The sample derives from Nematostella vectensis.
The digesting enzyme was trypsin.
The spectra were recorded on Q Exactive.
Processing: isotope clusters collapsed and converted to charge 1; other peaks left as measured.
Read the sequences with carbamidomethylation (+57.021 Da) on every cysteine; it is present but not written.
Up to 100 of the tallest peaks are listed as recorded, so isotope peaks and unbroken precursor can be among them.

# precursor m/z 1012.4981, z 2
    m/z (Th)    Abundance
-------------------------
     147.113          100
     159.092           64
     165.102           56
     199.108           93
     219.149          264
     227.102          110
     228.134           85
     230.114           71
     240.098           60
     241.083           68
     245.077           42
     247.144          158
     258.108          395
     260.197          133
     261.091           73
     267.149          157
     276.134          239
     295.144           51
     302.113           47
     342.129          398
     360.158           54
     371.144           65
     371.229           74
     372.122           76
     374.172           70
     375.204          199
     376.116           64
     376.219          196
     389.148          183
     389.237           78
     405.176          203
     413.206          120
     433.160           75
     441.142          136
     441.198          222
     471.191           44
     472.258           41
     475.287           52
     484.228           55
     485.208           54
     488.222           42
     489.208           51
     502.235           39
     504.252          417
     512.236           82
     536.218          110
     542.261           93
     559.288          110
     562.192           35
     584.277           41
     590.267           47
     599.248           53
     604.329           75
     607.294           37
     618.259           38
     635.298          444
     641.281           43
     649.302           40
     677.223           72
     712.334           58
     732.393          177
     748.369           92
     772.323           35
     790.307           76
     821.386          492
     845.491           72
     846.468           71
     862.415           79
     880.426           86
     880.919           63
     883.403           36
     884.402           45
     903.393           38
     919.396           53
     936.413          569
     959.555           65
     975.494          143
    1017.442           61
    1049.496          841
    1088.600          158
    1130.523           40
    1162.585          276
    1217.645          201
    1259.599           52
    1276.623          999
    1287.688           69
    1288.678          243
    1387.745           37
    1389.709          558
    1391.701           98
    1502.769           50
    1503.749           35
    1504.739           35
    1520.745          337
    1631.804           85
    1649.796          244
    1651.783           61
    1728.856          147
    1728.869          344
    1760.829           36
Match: VFQEMINIIDWMDEIK
Estimated confidence: 99%
Modifications: none; Molecular formula: C92H142N20O27S2; Calculated mass: 2022.9795 Da; Backbone bonds with an ion: 12 of 15; Neutral mass: 2022.982 Da
Matched peaks: 147.113 is y_1 | 260.197 is y_2 | 389.237 is y_3 | 821.386 is y_6 | 936.413 is y_7 | 1049.496 is y_8 | 1162.585 is y_9 | 1276.623 is y_10 | 1649.796 is y_13 | 247.144 is b_2 | 375.204 is b_3 | 504.252 is b_4 | 748.369 is b_6 | 862.415 is b_7 | 975.494 is b_8 | 1520.745 is b_12 | 371.229 is y_3-18 | 919.396 is y_7-17 | 1259.599 is y_10-17 | 1760.829 is y_14-17 | 880.426 is y_14-18^2+ | 618.259 is b_5-17 | 219.149 is a_2 | 228.134 is int IN | 230.114 is int QE-28 | 240.098 is int QE-18 | 245.077 is int DE | 258.108 is int QE | 261.091 is int EM | 276.134 is int FQ | 302.113 is int DW | 374.172 is int EMI | 376.116 is int MDE | 389.148 is int QEM | 405.176 is int FQE | 472.258 is int MINI | 488.222 is int EMIN | 502.235 is int QEMI | 536.218 is int FQEM | 159.092 is imm W